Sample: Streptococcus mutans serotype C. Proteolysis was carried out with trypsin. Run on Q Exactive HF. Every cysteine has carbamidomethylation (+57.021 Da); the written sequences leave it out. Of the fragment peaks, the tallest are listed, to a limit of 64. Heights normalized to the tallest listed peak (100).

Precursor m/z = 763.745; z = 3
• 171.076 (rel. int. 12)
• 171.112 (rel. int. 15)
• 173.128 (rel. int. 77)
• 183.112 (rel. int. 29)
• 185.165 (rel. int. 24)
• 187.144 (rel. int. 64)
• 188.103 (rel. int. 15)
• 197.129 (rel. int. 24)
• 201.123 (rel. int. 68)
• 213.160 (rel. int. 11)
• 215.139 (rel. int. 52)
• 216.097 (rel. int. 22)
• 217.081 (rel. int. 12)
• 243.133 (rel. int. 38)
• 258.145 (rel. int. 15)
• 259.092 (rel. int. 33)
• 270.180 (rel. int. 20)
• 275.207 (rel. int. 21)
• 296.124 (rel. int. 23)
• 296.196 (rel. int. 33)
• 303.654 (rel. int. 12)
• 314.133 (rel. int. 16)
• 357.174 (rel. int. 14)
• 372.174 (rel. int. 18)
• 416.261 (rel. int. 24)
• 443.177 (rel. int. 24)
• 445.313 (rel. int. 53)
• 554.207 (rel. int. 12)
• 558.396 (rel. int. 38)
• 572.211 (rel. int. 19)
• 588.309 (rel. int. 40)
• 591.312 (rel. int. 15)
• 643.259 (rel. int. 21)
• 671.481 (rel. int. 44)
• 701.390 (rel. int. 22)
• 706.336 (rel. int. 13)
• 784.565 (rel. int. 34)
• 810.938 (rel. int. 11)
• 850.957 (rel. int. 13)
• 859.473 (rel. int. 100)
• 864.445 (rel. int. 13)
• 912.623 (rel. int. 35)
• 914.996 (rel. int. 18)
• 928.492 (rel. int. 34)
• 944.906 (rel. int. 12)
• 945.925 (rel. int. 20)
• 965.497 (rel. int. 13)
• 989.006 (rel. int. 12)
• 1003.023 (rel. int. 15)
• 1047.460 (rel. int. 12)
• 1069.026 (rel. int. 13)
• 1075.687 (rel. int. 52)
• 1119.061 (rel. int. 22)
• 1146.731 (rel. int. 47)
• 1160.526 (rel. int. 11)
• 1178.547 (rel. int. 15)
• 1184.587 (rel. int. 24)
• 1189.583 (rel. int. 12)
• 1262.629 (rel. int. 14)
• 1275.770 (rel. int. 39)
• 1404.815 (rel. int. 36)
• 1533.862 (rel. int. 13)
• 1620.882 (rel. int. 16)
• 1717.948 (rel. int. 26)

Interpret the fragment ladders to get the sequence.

Precursor m/z = 763.745, charge = 3+, neutral mass = 2288.213 Da.

Stepping through the y ions from the C-terminus, beginning from water plus a proton (19.018):
y2 275.207: +256.189 = a gap consistent with K + K
y4 445.313: +170.106 = a gap that may be A + V, or G + L/I (this step gives no order)
y5 558.396: +113.083 = L/I
y6 671.481: +113.085 = L/I
y7 784.565: +113.084 = L/I
y8 912.623: +128.058 = Q
y9 1075.687: +163.064 = Y
y10 1146.731: +71.044 = A
y11 1275.770: +129.039 = E
y12 1404.815: +129.045 = E
y13 1533.862: +129.047 = E
y14 1620.882: +87.020 = S
y15 1717.948: +97.066 = P
From the last y ion to the intact peptide (MH+): 571.27 = a gap, not read here

Result: [571.27 Da]PSEEEAYQLLL[170.106 Da][256.189 Da], incomplete where a mass is shown. I and L are not distinguished.

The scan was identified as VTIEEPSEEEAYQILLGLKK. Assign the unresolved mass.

VTIEE weighs 571.285, for the gap of 571.27.
GL weighs 170.106, for the gap of 170.106.
KK weighs 256.190, for the gap of 256.189.
The peptide's calculated mass is 2288.215 Da.

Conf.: 0.99
Ions assigned: y15 2+ at 859.473 | a2 at 173.128 | b2 at 201.123 | int TI-CO at 187.144 | y4 at 445.313 | int TI at 215.139 | y9 at 1075.687 | y10 at 1146.731 | y6 at 671.481 | y11 at 1275.770 | int IE at 243.133 | y5 at 558.396 | y12 at 1404.815 | y8 at 912.623 | y7 at 784.565 | int EE at 259.092 | b3-H2O at 296.196 | b2-H2O at 183.112 | y15 at 1717.948 | int TI-H2O at 197.129 | int EEPS at 443.177 | int EPS-H2O at 296.124 | int PSEEEA at 643.259 | y2 at 275.207 | y16-H2O 2+ at 914.996 | int IEE at 372.174 | int EPS at 314.133 | y14 at 1620.882 | int LG at 171.112 | y13 at 1533.862 | y15-NH3 2+ at 850.957 | int SE at 217.081 | y14 2+ at 810.938